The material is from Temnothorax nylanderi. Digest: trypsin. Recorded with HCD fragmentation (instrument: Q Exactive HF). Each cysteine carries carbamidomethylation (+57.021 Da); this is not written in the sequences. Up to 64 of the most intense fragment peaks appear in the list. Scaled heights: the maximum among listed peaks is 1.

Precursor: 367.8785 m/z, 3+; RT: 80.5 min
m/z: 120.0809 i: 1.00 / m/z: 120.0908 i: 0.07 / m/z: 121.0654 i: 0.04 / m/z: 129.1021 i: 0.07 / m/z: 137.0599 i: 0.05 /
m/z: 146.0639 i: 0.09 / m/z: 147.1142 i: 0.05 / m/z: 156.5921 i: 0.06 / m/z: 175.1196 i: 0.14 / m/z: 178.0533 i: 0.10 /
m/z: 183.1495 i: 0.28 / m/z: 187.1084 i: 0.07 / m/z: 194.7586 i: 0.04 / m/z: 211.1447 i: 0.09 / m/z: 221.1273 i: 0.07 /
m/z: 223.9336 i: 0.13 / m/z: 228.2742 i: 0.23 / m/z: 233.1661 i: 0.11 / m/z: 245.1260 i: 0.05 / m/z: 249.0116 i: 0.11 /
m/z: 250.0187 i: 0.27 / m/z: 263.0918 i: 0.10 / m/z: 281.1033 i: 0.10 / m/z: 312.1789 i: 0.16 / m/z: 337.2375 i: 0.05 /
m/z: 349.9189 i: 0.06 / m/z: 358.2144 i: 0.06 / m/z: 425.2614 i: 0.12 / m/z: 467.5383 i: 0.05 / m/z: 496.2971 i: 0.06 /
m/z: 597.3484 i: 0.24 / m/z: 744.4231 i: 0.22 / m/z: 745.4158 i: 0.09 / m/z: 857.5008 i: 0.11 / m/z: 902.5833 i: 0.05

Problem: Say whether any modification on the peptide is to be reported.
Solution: None to report.

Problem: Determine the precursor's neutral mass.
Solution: Multiplying (m/z − 1.00728) by 3 gives a neutral mass of 1100.614 Da.

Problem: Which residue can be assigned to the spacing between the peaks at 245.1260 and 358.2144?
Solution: The peaks are 113.0884 apart, matching leucine or isoleucine (L/I) with residue mass 113.0841.

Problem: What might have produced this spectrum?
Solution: FPLFTAIHR
Assignment confidence: very strong, 99%

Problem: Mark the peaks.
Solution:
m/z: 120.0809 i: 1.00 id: F immonium / m/z: 120.0908 i: 0.07 id: ? / m/z: 121.0654 i: 0.04 id: ? / m/z: 129.1021 i: 0.07 id: ? / m/z: 137.0599 i: 0.05 id: ? /
m/z: 146.0639 i: 0.09 id: ? / m/z: 147.1142 i: 0.05 id: ? / m/z: 156.5921 i: 0.06 id: y2^2+ / m/z: 175.1196 i: 0.14 id: y1 / m/z: 178.0533 i: 0.10 id: ? /
m/z: 183.1495 i: 0.28 id: int PL-CO / m/z: 187.1084 i: 0.07 id: ? / m/z: 194.7586 i: 0.04 id: ? / m/z: 211.1447 i: 0.09 id: int PL / m/z: 221.1273 i: 0.07 id: ? /
m/z: 223.9336 i: 0.13 id: ? / m/z: 228.2742 i: 0.23 id: ? / m/z: 233.1661 i: 0.11 id: ? / m/z: 245.1260 i: 0.05 id: b2 / m/z: 249.0116 i: 0.11 id: ? /
m/z: 250.0187 i: 0.27 id: ? / m/z: 263.0918 i: 0.10 id: ? / m/z: 281.1033 i: 0.10 id: ? / m/z: 312.1789 i: 0.16 id: y2 / m/z: 337.2375 i: 0.05 id: ? /
m/z: 349.9189 i: 0.06 id: ? / m/z: 358.2144 i: 0.06 id: b3 / m/z: 425.2614 i: 0.12 id: y3 / m/z: 467.5383 i: 0.05 id: ? / m/z: 496.2971 i: 0.06 id: y4 /
m/z: 597.3484 i: 0.24 id: y5 / m/z: 744.4231 i: 0.22 id: y6 / m/z: 745.4158 i: 0.09 id: ? / m/z: 857.5008 i: 0.11 id: y7 / m/z: 902.5833 i: 0.05 id: ?

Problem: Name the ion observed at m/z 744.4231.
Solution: At m/z 744.4231: y6, corresponding to the last 6 residues (FTAIHR), charge 1+.

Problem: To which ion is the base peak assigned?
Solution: The signal at m/z 120.0809 is annotated F immonium: the immonium ion of phenylalanine.

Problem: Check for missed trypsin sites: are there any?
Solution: None.